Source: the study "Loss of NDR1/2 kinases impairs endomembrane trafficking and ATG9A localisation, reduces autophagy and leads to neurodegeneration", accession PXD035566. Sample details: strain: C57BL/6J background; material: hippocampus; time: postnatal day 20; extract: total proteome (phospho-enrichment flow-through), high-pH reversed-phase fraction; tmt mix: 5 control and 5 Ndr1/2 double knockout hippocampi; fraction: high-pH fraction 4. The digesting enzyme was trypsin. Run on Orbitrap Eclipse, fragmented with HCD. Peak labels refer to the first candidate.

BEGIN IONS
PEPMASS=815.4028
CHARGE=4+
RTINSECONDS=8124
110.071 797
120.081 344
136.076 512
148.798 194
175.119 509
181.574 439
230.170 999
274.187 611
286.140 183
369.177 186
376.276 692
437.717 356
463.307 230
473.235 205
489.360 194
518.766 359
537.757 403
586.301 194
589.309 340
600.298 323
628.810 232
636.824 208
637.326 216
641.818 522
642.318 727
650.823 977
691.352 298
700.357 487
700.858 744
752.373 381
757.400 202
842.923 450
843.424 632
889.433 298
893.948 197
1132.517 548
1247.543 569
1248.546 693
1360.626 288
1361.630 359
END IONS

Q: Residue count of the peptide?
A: Peptide length = 26 residues.

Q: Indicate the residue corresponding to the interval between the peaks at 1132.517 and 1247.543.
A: A residue mass of 115.027, that of aspartate (D), matches the observed gap of 115.026.

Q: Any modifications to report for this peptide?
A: Yes. Reportable: a TMT 6/10/11-plex tag on the N-terminus.

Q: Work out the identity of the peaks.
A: 110.071 = Imm-H | 120.081 = Imm-F | 136.076 = Imm-Y | 175.119 = y1 | 230.170 = cleaved tag | 274.187 = y2 | 286.140 = internal LGD | 518.766 = b7++ | 589.309 = y4 | 600.298 = b8++ | 641.818 = b9-H2O++ | 642.318 = b9-H2O++ iso1 | 650.823 = b9++ | 691.352 = b10-H2O++ | 700.357 = b10++ | 700.858 = b10++ iso1 | 752.373 = y5 | 842.923 = b13++ | 843.424 = b13++ iso1 | 889.433 = y6 | 1132.517 = y9 | 1247.543 = y10 | 1248.546 = y10 iso1 | 1360.626 = y11 | 1361.630 = y11 iso1

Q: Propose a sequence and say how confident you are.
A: (tmt)-DRFTAESYTVLGDTLIDGGEHYWEVR
ID confidence: 0.99
Lower-ranked matches: none

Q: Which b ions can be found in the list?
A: b7, b8, b9, b10 and b13.

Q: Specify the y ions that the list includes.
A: y1, y2, y4, y5, y6, y9, y10 and y11.

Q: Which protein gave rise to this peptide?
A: Fibronectin type III and SPRY domain-containing protein 1 (Fsd1, Q7TPM6), residues 336 to 361.